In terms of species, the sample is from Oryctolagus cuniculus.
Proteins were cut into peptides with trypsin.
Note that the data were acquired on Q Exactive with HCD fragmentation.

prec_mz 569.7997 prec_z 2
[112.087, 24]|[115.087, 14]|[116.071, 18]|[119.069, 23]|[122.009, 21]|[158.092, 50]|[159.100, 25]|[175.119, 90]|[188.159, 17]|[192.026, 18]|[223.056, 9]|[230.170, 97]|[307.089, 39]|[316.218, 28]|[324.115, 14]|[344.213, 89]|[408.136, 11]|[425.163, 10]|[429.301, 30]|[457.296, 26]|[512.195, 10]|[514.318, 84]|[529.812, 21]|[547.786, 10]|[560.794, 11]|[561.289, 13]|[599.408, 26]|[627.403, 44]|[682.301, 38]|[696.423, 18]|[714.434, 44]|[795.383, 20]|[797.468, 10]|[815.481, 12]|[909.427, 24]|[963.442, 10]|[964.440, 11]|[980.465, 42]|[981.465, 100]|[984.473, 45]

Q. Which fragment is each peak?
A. 175.119 = y1, 324.115 = y2, 425.163 = y3, 512.195 = y4, 682.301 = y6, 795.383 = y7, 344.213 = b1, 457.296 = b2, 514.318 = b3, 627.403 = b4, 714.434 = b5, 815.481 = b6, 158.092 = y1-NH3, 307.089 = y2-NH3, 408.136 = y3-NH3, 696.423 = b5-H2O, 797.468 = b6-H2O, 316.218 = a1, 429.301 = a2, 599.408 = a4, 560.794 = precursor-H2O 2+, 561.289 = precursor-NH3 2+, 112.087 = Imm-R-NH3, 230.170 = whole tag

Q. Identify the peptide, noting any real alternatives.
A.
1. (+229.16)-NIGLSTC(+45.99)R 99%

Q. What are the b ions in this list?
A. b1, b2, b3, b4, b5 and b6.